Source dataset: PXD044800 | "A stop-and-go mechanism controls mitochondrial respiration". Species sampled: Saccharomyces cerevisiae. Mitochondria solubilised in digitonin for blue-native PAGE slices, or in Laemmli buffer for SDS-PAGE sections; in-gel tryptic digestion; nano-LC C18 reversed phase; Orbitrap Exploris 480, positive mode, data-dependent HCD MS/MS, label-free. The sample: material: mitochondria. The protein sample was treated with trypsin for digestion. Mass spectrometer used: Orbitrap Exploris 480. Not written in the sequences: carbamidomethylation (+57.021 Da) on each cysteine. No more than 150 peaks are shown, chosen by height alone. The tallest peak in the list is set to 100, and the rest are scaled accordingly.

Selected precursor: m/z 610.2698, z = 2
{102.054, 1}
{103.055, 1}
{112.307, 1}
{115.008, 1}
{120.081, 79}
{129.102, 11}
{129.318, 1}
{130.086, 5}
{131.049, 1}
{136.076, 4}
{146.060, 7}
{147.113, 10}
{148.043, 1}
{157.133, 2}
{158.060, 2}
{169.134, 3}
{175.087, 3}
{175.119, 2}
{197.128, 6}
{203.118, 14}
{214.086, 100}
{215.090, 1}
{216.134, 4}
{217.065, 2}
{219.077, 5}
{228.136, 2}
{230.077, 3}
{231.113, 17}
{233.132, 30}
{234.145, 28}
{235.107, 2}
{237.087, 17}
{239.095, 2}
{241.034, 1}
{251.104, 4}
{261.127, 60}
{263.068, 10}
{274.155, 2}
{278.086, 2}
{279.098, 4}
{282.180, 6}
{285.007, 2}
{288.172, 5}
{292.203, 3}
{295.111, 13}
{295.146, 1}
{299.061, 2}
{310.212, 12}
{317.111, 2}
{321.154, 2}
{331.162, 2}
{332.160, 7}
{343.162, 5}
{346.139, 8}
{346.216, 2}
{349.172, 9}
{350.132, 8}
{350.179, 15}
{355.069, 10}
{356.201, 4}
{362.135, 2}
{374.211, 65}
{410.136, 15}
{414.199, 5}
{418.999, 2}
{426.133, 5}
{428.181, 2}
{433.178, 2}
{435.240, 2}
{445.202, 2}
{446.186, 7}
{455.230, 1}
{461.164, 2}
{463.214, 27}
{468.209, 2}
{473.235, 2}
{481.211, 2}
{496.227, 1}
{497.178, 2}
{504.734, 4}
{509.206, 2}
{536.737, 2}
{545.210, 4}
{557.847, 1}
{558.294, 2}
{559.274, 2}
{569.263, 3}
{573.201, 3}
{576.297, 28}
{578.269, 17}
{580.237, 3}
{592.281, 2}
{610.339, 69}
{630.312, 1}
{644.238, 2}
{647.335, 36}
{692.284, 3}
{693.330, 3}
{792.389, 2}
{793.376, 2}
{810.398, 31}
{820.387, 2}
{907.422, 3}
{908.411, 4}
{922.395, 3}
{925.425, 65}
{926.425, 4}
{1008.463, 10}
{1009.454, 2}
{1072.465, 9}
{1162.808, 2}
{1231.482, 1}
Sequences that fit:
- FM[Oxidation]DYALNDSK	0.99
PTMs: oxidation on M2
Elemental formula: C53H78N12O19S
Error: +1.9 ppm
Bonds covered: 9 of 9
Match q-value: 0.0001
Protein match: Alanine--glyoxylate aminotransferase 1 (AGX1, P43567)
Precursor neutral mass: 1218.525 Da
Order taken from the database: none
Assigned peaks: 120.08 immonium F, 129.10 y1-H2O, 130.09 y1-NH3, 136.08 immonium Y, 147.11 y1, 216.13 y2-H2O, 228.14 internal LN, 230.08 internal ND, 231.11 b2-CH4SO, 234.15 y2, 235.11 internal YA, 251.10 internal DY-CO, 263.07 internal M[Oxidation]D, 279.10 internal DY, 295.11 b2, 317.11 internal NDS, 331.16 y3-H2O, 343.16 internal LND, 346.14 b3-CH4SO, 349.17 y3, 350.13 internal DYA, 410.14 b3, 414.20 internal ALND, 426.13 internal M[Oxidation]DY, 445.20 y4-H2O, 446.19 y4-NH3, 463.21 y4, 504.73 y9-CH4SO++, 509.21 b4-CH4SO, 536.74 y9++, 545.21 a4, 559.27 y5-NH3, 573.20 b4, 576.30 y5, 578.27 precursor-CH4SO++, 580.24 b5-CH4SO, 630.31 y6-NH3, 644.24 b5, 647.34 y6, 792.39 y7-H2O, 793.38 y7-NH3, 810.40 y7, 907.42 y8-H2O, 922.40 b8-CH4SO, 925.43 y8, 926.43 y8 13C, 1008.46 y9-CH4SO, 1072.47 y9